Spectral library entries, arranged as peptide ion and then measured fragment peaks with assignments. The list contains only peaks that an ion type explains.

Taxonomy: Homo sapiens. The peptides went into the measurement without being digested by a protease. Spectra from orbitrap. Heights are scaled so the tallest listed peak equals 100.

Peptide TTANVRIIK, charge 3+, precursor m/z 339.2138
[72.08,26%] V immonium
[74.06,66%] y1++
[84.08,29%] K-NH3 immonium
[86.10,100%] L/I immonium
[87.06,2%] N immonium
[129.10,53%] y1-H2O
[130.09,44%] y1-NH3
[145.10,20%] int TA-CO
[147.11,22%] y1
[155.08,4%] int TA-H2O
[173.09,9%] int TA
[175.11,12%] a2
[185.09,4%] b2-H2O
[203.10,6%] b2
[260.20,3%] y2
[441.26,7%] int ANVR
[529.38,6%] y4
[628.45,8%] y5
[725.47,4%] y6-NH3
[742.49,37%] y6
[813.53,54%] y7
[896.57,3%] y8-H2O
[914.58,27%] y8
Confidence: 0.99

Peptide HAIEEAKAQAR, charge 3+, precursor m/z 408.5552
[86.10,42%] L/I immonium
[101.07,10%] Q immonium
[102.06,25%] E immonium
[110.07,100%] H immonium
[112.09,5%] R-NH3 immonium
[175.12,30%] y1
[209.10,53%] b2
[304.18,19%] b3-H2O
[374.21,16%] y3
[442.73,5%] y8-H2O++
[445.25,88%] y4
[451.23,36%] b4
[552.28,8%] a5
[573.35,20%] y5
[580.27,42%] b5
[644.38,22%] y6
[651.31,11%] b6
[773.43,6%] y7
Confidence: 0.99

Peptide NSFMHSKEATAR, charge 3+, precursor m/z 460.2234
[104.05,6%] M immonium
[110.07,28%] H immonium
[120.08,19%] F immonium
[175.12,25%] y1
[202.08,11%] b2
[226.12,26%] int ATA-H2O
[244.13,28%] int ATA
[246.16,6%] y2
[347.20,12%] y3
[416.18,4%] int FMH
[418.24,30%] y4
[430.23,9%] int KEAT
[454.55,5%] prec-NH3+++
[547.28,36%] y5
[623.81,6%] y11-H2O++
[675.38,17%] y6
[744.40,4%] y7-H2O
[762.42,49%] y7
[881.46,24%] y8-H2O
[899.47,100%] y8
[1012.50,12%] y9-H2O
[1030.51,45%] y9
[1177.58,43%] y10
[1264.61,53%] y11
Confidence: 0.99

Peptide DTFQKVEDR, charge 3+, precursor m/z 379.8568
[84.04,12%] E-H2O immonium
[84.08,11%] K-NH3 immonium
[88.04,33%] a1
[101.07,10%] Q immonium
[112.09,7%] R-NH3 immonium
[120.08,100%] F immonium
[158.09,4%] y1-NH3
[175.12,47%] y1
[189.09,72%] a2
[199.07,6%] b2-H2O
[217.08,19%] b2
[290.15,27%] y2
[315.16,3%] y5-NH3++
[346.14,3%] b3-H2O
[387.71,13%] y6++
[401.18,4%] y3-H2O
[419.19,48%] y3
[518.26,70%] y4
[646.35,100%] y5
[757.39,3%] y6-NH3
[774.41,8%] y6
[921.48,58%] y7
Confidence: 0.99

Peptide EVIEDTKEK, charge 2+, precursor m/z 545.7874
[84.04,8%] E-H2O immonium
[84.08,7%] K-NH3 immonium
[86.10,63%] L/I immonium
[102.06,6%] a1
[129.10,15%] y1-H2O
[130.09,5%] y1-NH3
[147.11,7%] y1
[201.12,62%] a2
[211.11,9%] b2-H2O
[229.12,28%] b2
[276.16,5%] y2
[324.19,7%] b3-H2O
[358.16,5%] int IED
[474.22,5%] int EDTK
[505.30,18%] y4
[620.33,38%] y5
[731.36,25%] y6-H2O
[749.37,74%] y6
[862.46,100%] y7
Confidence: 0.99